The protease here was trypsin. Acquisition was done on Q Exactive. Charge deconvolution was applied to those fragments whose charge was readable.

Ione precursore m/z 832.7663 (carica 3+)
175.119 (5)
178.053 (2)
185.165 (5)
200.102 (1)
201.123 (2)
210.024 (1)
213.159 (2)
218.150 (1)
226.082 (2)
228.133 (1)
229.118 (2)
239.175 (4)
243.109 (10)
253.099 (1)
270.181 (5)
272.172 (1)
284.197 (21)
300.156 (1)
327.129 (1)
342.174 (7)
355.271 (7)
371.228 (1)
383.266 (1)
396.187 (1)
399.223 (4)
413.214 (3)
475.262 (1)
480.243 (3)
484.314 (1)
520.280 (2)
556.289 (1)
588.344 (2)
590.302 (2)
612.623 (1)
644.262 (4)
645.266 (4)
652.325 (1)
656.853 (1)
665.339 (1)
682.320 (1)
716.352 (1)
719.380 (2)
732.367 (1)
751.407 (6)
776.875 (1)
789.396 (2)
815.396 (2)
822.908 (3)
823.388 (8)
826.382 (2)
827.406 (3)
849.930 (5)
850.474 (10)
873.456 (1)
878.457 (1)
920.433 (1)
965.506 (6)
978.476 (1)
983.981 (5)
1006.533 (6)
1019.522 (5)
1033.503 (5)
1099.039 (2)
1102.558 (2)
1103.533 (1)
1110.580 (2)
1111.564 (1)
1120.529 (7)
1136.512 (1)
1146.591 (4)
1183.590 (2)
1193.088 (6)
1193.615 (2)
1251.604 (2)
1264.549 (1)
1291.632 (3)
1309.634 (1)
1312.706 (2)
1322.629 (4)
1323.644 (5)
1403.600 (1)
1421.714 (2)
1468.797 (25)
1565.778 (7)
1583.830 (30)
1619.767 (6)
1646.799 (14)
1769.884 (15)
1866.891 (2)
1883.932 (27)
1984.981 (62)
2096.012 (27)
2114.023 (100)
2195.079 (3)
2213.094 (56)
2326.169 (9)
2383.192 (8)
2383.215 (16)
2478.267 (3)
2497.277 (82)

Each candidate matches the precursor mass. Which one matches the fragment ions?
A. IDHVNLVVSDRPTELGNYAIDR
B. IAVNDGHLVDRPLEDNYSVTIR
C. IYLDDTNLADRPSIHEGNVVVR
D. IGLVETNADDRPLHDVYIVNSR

The answer is D.

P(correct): 99%
Peaks accounted for: 175.119 y1, 185.165 int LV-CO, 201.123 int VE-CO, 213.159 int LV, 229.118 int VE, 270.181 int GLV, 284.197 b3, 355.271 a4, 383.266 b4, 399.223 int GLVE, 475.262 y4, 588.344 y5, 656.853 y11++, 751.407 y6, 815.396 b15-NH3++, 849.930 y14++, 850.474 y7, 965.506 y8, 983.981 y17-H2O++, 1102.558 y9, 1183.590 y21-NH3++, 1312.706 y11, 1468.797 y12, 1583.830 y13, 1646.799 b15, 1769.884 y15, 1866.891 y16-NH3, 1883.932 y16, 1984.981 y17, 2096.012 y18-H2O, 2114.023 y18, 2195.079 y19-H2O, 2213.094 y19, 2326.169 y20, 2383.192 y21